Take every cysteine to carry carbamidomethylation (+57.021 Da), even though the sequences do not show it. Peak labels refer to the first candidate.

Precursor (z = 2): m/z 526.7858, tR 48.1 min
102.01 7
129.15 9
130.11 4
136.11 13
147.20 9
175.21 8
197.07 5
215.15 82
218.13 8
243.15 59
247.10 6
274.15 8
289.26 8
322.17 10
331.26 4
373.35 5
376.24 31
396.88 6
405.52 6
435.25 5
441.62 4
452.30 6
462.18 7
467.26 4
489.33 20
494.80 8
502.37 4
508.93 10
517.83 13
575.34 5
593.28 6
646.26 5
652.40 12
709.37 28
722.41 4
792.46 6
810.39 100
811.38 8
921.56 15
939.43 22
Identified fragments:
147.20 → y1 +K
218.13 → y2 +A
289.26 → y3 +A
376.24 → y4 +S
489.33 → y5 +I
652.40 → y6 +Y
709.37 → y7 +G
810.39 → y8 +T
939.43 → y9 +E
243.15 → b2 +LE
129.15 → y1-H2O
792.46 → y8-H2O
396.88 → y8-H2O²⁺
921.56 → y9-H2O
215.15 → a2
373.35 → a4
517.83 → parent-H2O²⁺
136.11 → imm. Y
811.38 → y8 iso1
Best match: LETGYISAAK (confident, 99%)
Error: +2.0 ppm; Explained intensity: 78%; Backbone bonds with an ion: 9 of 9; Species: Salmonella phage

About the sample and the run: Biological source: Salmonella phage SPN3US. Conditions of this sample: material: cells; medium: M9CA medium with glucose. Proteins were subjected to digestion with trypsin. The instrument in this experiment was Orbitrap Fusion Lumos. MS2 resolution: low (0.5 m/z tolerance).